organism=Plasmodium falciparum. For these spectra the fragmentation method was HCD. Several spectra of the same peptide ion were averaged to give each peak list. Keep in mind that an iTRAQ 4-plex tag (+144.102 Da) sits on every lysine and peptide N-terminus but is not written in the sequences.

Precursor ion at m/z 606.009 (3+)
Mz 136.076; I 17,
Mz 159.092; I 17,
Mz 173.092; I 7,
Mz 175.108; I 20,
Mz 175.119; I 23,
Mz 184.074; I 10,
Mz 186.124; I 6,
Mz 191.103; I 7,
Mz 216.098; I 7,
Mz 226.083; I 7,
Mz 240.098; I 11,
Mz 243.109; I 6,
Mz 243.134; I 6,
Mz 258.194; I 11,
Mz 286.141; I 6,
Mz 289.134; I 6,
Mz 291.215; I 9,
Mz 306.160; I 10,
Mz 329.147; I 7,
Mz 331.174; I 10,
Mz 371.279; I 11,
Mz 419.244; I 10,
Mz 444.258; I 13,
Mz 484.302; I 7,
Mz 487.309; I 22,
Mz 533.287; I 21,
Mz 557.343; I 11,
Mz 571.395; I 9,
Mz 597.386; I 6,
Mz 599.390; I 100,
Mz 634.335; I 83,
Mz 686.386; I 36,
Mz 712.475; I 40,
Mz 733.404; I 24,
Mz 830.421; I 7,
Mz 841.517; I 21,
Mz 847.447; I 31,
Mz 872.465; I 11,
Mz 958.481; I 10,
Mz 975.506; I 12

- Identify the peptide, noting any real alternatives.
  LIDLLEQNVTNLMR (prob. 99%)

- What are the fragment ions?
  599.390 -> b4, 634.335 -> y5, 712.475 -> b5, 847.447 -> y7, 733.404 -> y6, 175.119 -> y1, 841.517 -> b6, 533.287 -> y4, 975.506 -> y8, 371.279 -> b2, 258.194 -> b1, 419.244 -> y3, 306.160 -> y2, 958.481 -> y8-NH3, 571.395 -> a4, 830.421 -> y7-NH3, 216.098 -> int TN, 243.109 -> int QN, 243.134 -> int LE, 289.134 -> y2-NH3